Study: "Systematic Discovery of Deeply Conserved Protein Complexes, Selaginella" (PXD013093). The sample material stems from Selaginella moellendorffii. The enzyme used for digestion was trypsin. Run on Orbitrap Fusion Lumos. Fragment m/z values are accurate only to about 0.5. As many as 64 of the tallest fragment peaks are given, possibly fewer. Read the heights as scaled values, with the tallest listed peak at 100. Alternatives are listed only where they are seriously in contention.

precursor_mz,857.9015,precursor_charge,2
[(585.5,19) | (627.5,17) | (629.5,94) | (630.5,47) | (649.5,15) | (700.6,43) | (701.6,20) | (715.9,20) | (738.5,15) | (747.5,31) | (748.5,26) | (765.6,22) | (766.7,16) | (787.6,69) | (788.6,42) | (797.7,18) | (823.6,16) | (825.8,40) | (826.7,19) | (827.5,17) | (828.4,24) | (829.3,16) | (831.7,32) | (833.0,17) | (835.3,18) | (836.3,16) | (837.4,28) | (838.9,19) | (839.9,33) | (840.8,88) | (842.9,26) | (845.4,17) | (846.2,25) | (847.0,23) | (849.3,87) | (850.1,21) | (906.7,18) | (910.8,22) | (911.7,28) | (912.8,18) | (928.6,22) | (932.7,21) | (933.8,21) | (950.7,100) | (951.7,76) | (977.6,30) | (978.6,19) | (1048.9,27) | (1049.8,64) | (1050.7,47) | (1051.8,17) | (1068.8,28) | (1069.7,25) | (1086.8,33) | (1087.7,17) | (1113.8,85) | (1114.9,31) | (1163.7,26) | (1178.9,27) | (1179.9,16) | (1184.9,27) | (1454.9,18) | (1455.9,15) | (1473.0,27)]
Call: TGYNTEVYSAPEIDR
Match confidence: fairly confident, 90%
Modified residues: none | Molecular formula: C74H111N19O28 | Theoretical neutral mass: 1713.7846 Da | Backbone bonds with an ion: 5 of 14 | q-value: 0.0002 | Source protein: 3-isopropylmalate dehydrogenase (SELMODRAFT_159446, D8SYE8) | Species: Selaginella moellendorffii | Precursor neutral mass: 1713.788 Da | Stretches of unproven order: T1-E6, P11-R15
Explained peaks: y5 = 629.5 | y5+i = 630.5 | b6-NH3 = 649.5 | y6 = 700.6 | y6+i = 701.6 | b7-H2O = 747.5 | b7 = 765.6 | y7 = 787.6 | y7+i = 788.6 | precursor-H2O(2+) = 849.3 | b8 = 928.6 | y8-H2O = 932.7 | y8 = 950.7 | y8+i = 951.7 | y9 = 1049.8 | y9+i = 1050.7 | b10-H2O = 1068.8 | b10 = 1086.8 | b10+i = 1087.7